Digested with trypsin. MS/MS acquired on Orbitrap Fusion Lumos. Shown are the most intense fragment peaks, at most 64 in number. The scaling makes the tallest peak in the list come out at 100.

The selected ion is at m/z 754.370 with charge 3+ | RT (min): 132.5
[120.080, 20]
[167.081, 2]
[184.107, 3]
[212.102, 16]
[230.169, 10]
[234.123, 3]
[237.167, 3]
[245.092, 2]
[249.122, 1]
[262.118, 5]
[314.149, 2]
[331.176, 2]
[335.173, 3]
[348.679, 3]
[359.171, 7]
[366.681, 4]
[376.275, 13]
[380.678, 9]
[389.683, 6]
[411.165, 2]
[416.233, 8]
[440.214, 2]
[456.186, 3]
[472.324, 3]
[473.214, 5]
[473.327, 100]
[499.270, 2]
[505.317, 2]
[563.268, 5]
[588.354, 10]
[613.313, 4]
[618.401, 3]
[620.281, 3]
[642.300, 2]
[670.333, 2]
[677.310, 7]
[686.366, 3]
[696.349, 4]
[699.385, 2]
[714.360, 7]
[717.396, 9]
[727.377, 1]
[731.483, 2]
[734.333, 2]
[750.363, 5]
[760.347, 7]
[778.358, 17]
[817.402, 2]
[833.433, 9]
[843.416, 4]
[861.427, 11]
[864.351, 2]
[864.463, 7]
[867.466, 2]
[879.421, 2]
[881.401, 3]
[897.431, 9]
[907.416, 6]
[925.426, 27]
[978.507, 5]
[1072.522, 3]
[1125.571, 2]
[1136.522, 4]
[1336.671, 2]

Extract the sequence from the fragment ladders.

The precursor m/z of 754.370 at charge 3+ translates to a neutral mass of 2260.088 Da.

The y ions, taken from the C-terminus, build up from water plus a proton (19.018):
y1 376.275: +357.257 = K(+229.16)
y2 473.327: +97.052 = P
y3 588.354: +115.027 = D
y4 717.396: +129.042 = E
y5 864.463: +147.067 = F
y6 978.507: +114.044 = N
y7 1125.571: +147.064 = F
y9 1336.671: +211.100 = a gap (could be N + P, in either order)
Intact peptide (MH+) less the final y ion: 924.42 = residues not identified by this step

From a start of one proton (1.007), the b ions read from the N-terminal end:
b(n) 416.233: +415.226 = a gap (could be W, or A + D, or E + G, after taking off the terminal +229.16, in either order)
b(n) 563.268: +147.035 = M(+15.99)
b(n) 677.310: +114.042 = N
b(n) 778.358: +101.048 = T
b(n) 925.426: +147.068 = F
b(n) 1136.522: +211.096 = a gap (could be N + P, in either order)

Result: [415.226]M[Oxidation]NTF[211.096]FNFEDPK[TMT6plex], incomplete where a mass is shown.

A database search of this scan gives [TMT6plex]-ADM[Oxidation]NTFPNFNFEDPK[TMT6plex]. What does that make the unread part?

[TMT6plex]-AD accounts for the 415.226 gap (calc. 415.227).
PN accounts for the 211.096 gap (calc. 211.096).
Peptide mass: 2260.088 Da (calculated).

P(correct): 99%
Peak identities:
  120.080 imm(F)
  184.107 internal-PN-CO
  212.102 internal-PN
  230.169 intact tag
  234.123 internal-NF-CO
  237.167 y2(2+)
  249.122 internal-TF
  262.118 internal-NF
  359.171 internal-FPN
  376.275 y1
  416.233 b2
  473.214 internal-PNFN
  473.327 y2
  499.270 b3-CH4SO
  563.268 b3
  588.354 y3
  613.313 b4-CH4SO
  620.281 internal-PNFNF
  677.310 b4
  699.385 y4-H2O
  714.360 b5-CH4SO
  717.396 y4
  750.363 a5
  760.347 b5-H2O
  778.358 b5
  861.427 b6-CH4SO
  864.463 y5
  897.431 a6
  907.416 b6-H2O
  925.426 b6
  978.507 y6
  1072.522 b8-CH4SO
  1125.571 y7
  1136.522 b8
  1336.671 y9